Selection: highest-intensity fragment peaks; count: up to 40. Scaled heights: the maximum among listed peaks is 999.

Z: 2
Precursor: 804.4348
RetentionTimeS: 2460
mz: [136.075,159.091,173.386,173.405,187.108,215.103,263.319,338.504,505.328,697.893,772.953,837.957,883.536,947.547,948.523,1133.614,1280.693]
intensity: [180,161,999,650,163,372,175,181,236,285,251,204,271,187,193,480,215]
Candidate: DVIFWM(ox)NLLKANK - fairly confident, 90%
Chemical formula: C75H118N18O19S; Theoretical neutral mass: 1606.8541 Da; Precursor mass error: +0.6 ppm; Matched intensity: 36%; Cleavages seen: 4 of 12; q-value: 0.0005; Precursor neutral mass: 1606.855 Da
Ion assignments: immonium W (159.091), a2 (187.108), b2 (215.103), y8-CH4SO (883.536), y8 (947.547), y9 (1133.614), y10 (1280.693)

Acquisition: The sample originates from Ferrimicrobium acidiphilum DSM 19497. Conditions of this sample: run type: fraction series; strain: DSM 19497; material: cells; fraction: basic reverse phase fraction 05. Digestion of the proteins employed trypsin. The measurements used Orbitrap Fusion as the mass spectrometer and HCD for fragmentation.